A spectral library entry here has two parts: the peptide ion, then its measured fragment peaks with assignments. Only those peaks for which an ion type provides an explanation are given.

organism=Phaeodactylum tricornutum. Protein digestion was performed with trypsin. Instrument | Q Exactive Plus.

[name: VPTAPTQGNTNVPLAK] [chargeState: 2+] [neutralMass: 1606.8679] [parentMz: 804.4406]
1) 129.102 (37%) = y1-H2O
2) 130.086 (10%) = y1-NH3
3) 147.112 (19%) = y1
4) 169.133 (21%) = a2
5) 171.112 (10%) = int. PT-CO
6) 181.097 (26%) = int. PT-H2O
7) 183.149 (12%) = int. PL-CO
8) 186.087 (5%) = int. QG
9) 197.128 (29%) = b2
10) 199.107 (21%) = int. PT
11) 200.139 (8%) = y2-H2O
12) 201.122 (6%) = y2-NH3
13) 211.144 (13%) = int. PL
14) 216.098 (3%) = int. NT
15) 218.149 (36%) = y2
16) 219.150 (2%) = y2 iso1
17) 252.134 (32%) = int. PTA-H2O
18) 270.144 (30%) = int. PTA
19) 280.164 (13%) = b3-H2O
20) 282.180 (16%) = int. PLA
21) 298.175 (23%) = b3
22) 309.154 (5%) = int. PTQ-H2O
23) 327.166 (6%) = int. PTQ
24) 331.233 (5%) = y3
25) 341.219 (21%) = a4
26) 351.202 (16%) = b4-H2O
27) 369.213 (23%) = b4
28) 428.286 (100%) = y4
29) 512.284 (3%) = y10-H2O^2+
30) 527.354 (5%) = y5
31) 611.823 (6%) = y12-NH3^2+
32) 620.337 (24%) = y12^2+
33) 641.394 (5%) = y6
34) 647.344 (2%) = y13-NH3^2+
35) 655.856 (7%) = y13^2+
36) 754.910 (13%) = y15^2+
37) 913.509 (19%) = y9
38) 1024.539 (7%) = y10-NH3
39) 1041.566 (7%) = y10
40) 1063.517 (3%) = b11-H2O
41) 1081.532 (14%) = b11
42) 1142.614 (8%) = y11
43) 1163.569 (2%) = b12-NH3
44) 1180.594 (7%) = b12
45) 1222.646 (8%) = y12-NH3
46) 1239.666 (61%) = y12
47) 1310.703 (6%) = y13
48) 1411.762 (9%) = y14
Estimated confidence: high, 99%

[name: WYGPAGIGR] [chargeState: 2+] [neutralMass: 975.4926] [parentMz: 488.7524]
1) 70.066 (42%) = P immonium
2) 86.097 (100%) = L/I immonium
3) 112.087 (3%) = R-NH3 immonium
4) 136.075 (24%) = Y immonium
5) 158.091 (5%) = y1-NH3
6) 159.091 (22%) = W immonium
7) 175.118 (22%) = y1
8) 226.118 (3%) = int. GPA
9) 232.139 (6%) = y2
10) 242.149 (2%) = int. AGI
11) 285.670 (3%) = y6^2+
12) 318.142 (3%) = int. YGP
13) 322.155 (14%) = a2
14) 345.223 (3%) = y3
15) 402.244 (4%) = y4
16) 473.284 (3%) = y5
17) 570.334 (11%) = y6
18) 610.333 (3%) = y7-NH3
19) 627.354 (37%) = y7
20) 790.416 (12%) = y8
Estimated confidence: high, 99%

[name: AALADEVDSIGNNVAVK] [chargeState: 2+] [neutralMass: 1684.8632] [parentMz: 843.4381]
1) 129.102 (27%) = y1-H2O
2) 130.086 (19%) = y1-NH3
3) 143.081 (23%) = b2
4) 143.117 (12%) = int. IG-CO
5) 147.112 (39%) = y1
6) 157.132 (11%) = int. AL-CO
7) 159.076 (4%) = int. AD-CO
8) 171.112 (7%) = int. IG
9) 173.128 (4%) = int. SI-CO
10) 185.128 (19%) = int. AL
11) 187.071 (17%) = int. AD
12) 201.123 (7%) = int. SI
13) 217.081 (4%) = int. DE-CO
14) 228.170 (4%) = a3
15) 245.076 (20%) = int. DE
16) 246.180 (19%) = y2
17) 256.165 (100%) = b3
18) 285.155 (7%) = int. IGN
19) 286.113 (7%) = int. GNN
20) 299.207 (9%) = y3-H2O
21) 300.154 (39%) = int. LAD
22) 316.112 (27%) = int. ADE
23) 317.217 (46%) = y3
24) 327.202 (20%) = b4
25) 344.144 (12%) = int. DEV
26) 371.191 (14%) = int. ALAD
27) 385.182 (9%) = int. GNNV
28) 415.182 (12%) = int. ADEV
29) 416.285 (14%) = y4
30) 424.219 (14%) = b5-H2O
31) 429.199 (9%) = int. LADE
32) 442.229 (16%) = b5
33) 530.329 (10%) = y5
34) 571.269 (14%) = b6
35) 644.378 (16%) = y6
36) 670.336 (4%) = b7
37) 701.392 (92%) = y7
38) 814.477 (22%) = y8
39) 854.393 (4%) = b9-H2O
40) 901.509 (50%) = y9
41) 999.519 (4%) = y10-NH3
42) 1016.536 (87%) = y10
43) 1098.578 (4%) = y11-NH3
44) 1115.606 (42%) = y11
45) 1244.648 (20%) = y12
46) 1342.647 (4%) = y13-NH3
47) 1359.667 (35%) = y13
Estimated confidence: high, 99%

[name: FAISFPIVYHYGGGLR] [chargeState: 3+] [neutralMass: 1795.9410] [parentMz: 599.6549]
1) 136.075 (44%) = Y immonium
2) 143.117 (32%) = int. GL-CO
3) 158.092 (4%) = y1-NH3
4) 171.113 (6%) = int. GL
5) 173.128 (66%) = int. IS-CO
6) 175.119 (43%) = y1
7) 183.112 (7%) = int. IS-H2O
8) 183.149 (80%) = int. PI-CO
9) 185.164 (17%) = int. IV-CO
10) 191.117 (100%) = a2
11) 201.123 (47%) = int. IS
12) 207.112 (38%) = int. SF-CO
13) 211.143 (75%) = int. PI
14) 213.158 (4%) = int. IV
15) 219.112 (77%) = b2
16) 228.134 (5%) = int. GGL
17) 235.107 (32%) = int. SF
18) 245.128 (9%) = int. FP
19) 301.128 (16%) = int. YH
20) 310.210 (29%) = int. PIV
21) 332.159 (6%) = int. SFP
22) 332.195 (5%) = b3
23) 358.211 (8%) = int. FPI
24) 380.196 (31%) = y7^2+
25) 459.266 (22%) = y5
26) 473.276 (6%) = int. PIVY
27) 511.264 (24%) = y9^2+
28) 567.802 (7%) = y10^2+
29) 616.329 (82%) = y11^2+
30) 622.328 (53%) = y6
31) 689.858 (5%) = y12^2+
32) 759.386 (77%) = y7
33) 922.452 (98%) = y8
34) 1021.520 (69%) = y9
35) 1134.602 (25%) = y10
36) 1231.654 (58%) = y11
Estimated confidence: high, 99%

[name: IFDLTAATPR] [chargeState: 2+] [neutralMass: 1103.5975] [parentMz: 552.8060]
1) 86.097 (100%) = L/I immonium
2) 88.040 (3%) = D immonium
3) 112.087 (2%) = R-NH3 immonium
4) 120.081 (33%) = F immonium
5) 155.081 (1%) = int. TA-H2O
6) 158.092 (2%) = y1-NH3
7) 173.092 (1%) = int. TA
8) 175.118 (8%) = y1
9) 187.143 (3%) = int. LT-CO
10) 197.127 (2%) = int. LT-H2O
11) 201.123 (4%) = int. DL-CO
12) 215.138 (4%) = int. LT
13) 229.117 (2%) = int. DL
14) 233.164 (21%) = a2
15) 235.106 (1%) = int. FD-CO
16) 255.144 (6%) = y2-NH3
17) 261.159 (6%) = b2
18) 263.102 (3%) = int. FD
19) 272.171 (4%) = y2
20) 300.161 (2%) = y6-NH3^2+
21) 356.190 (2%) = y3-NH3
22) 373.217 (2%) = y3
23) 376.186 (12%) = b3
24) 426.242 (1%) = y4-H2O
25) 444.255 (4%) = y4
26) 515.292 (10%) = y5
27) 572.311 (1%) = b5-H2O
28) 598.328 (1%) = y6-H2O
29) 616.338 (17%) = y6
30) 711.412 (1%) = y7-H2O
31) 729.422 (9%) = y7
32) 826.438 (2%) = y8-H2O
33) 844.447 (23%) = y8
34) 991.516 (7%) = y9
Estimated confidence: high, 99%